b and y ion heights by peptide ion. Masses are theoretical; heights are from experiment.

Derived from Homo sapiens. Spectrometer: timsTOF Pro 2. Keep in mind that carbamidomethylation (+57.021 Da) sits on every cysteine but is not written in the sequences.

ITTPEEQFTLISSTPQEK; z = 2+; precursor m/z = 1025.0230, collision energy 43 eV
mz 404.214 abund 56 y(3)
mz 501.267 abund 62 y(4)
mz 542.282 abund 58 b(5)
mz 602.314 abund 70 y(5)
mz 671.325 abund 69 b(6)
mz 689.346 abund 57 y(6)
mz 776.378 abund 100 y(7)
mz 799.383 abund 51 b(7)
mz 889.463 abund 39 y(8)
mz 946.452 abund 38 b(8)
mz 1002.547 abund 40 y(9)
mz 1047.499 abund 30 b(9)
mz 1103.594 abund 32 y(10)
mz 1160.583 abund 35 b(10)
mz 1250.663 abund 45 y(11)
mz 1273.667 abund 10 b(11)
mz 1378.721 abund 31 y(12)
mz 1447.731 abund 64 b(13)
mz 1548.779 abund 54 b(14)

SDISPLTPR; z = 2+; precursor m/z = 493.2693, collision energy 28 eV
mz 203.066 abund 7 b(2)
mz 272.172 abund 6 y(2)
mz 316.150 abund 5 b(3)
mz 373.219 abund 8 y(3)
mz 403.182 abund 7 b(4)
mz 486.303 abund 14 y(4)
mz 500.235 abund 4 b(5)
mz 583.356 abund 100 y(5)
mz 613.319 abund 1 b(6)
mz 670.388 abund 87 y(6)
mz 783.472 abund 17 y(7)
mz 898.499 abund 2 y(8)

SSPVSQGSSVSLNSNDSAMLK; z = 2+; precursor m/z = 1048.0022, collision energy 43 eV
mz 260.197 abund 28 y(2)
mz 272.124 abund 32 b(3)
mz 371.193 abund 59 b(4)
mz 391.237 abund 63 y(3)
mz 458.225 abund 76 b(5)
mz 462.274 abund 97 y(4)
mz 586.283 abund 41 b(6)
mz 643.305 abund 63 b(7)
mz 730.337 abund 45 b(8)
mz 817.369 abund 100 b(9)
mz 865.408 abund 47 y(8)
mz 916.437 abund 72 b(10)
mz 979.451 abund 13 y(9)
mz 1092.535 abund 39 y(10)
mz 1116.553 abund 52 b(12)
mz 1179.567 abund 55 y(11)
mz 1230.596 abund 28 b(13)
mz 1278.636 abund 31 y(12)
mz 1452.700 abund 48 y(14)
mz 1509.721 abund 44 y(15)

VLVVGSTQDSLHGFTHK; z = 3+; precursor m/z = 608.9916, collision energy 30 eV
mz 213.160 abund 40 b(2)
mz 312.228 abund 16 b(3)
mz 411.297 abund 14 b(4)
mz 468.318 abund 6 b(5)
mz 532.288 abund 27 y(4)
mz 589.309 abund 18 y(5)
mz 635.812 abund 31 y(11)++
mz 656.398 abund 12 b(7)
mz 679.328 abund 46 y(12)++
mz 707.839 abund 100 y(13)++
mz 726.368 abund 11 y(6)
mz 757.373 abund 71 y(14)++
mz 806.908 abund 37 y(15)++
mz 839.452 abund 31 y(7)
mz 926.484 abund 17 y(8)
mz 1041.511 abund 6 y(9)

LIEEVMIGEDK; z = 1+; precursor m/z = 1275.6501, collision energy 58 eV
mz 262.140 abund 58 y(2)
mz 448.204 abund 65 y(4)
mz 485.261 abund 64 b(4)
mz 561.288 abund 54 y(5)
mz 584.329 abund 100 b(5)
mz 692.328 abund 76 y(6)
mz 715.370 abund 46 b(6)
mz 791.397 abund 44 y(7)
mz 828.454 abund 32 b(7)
mz 885.475 abund 80 b(8)
mz 920.439 abund 10 y(8)
mz 1014.518 abund 38 b(9)
mz 1049.482 abund 35 y(9)
mz 1129.545 abund 39 b(10)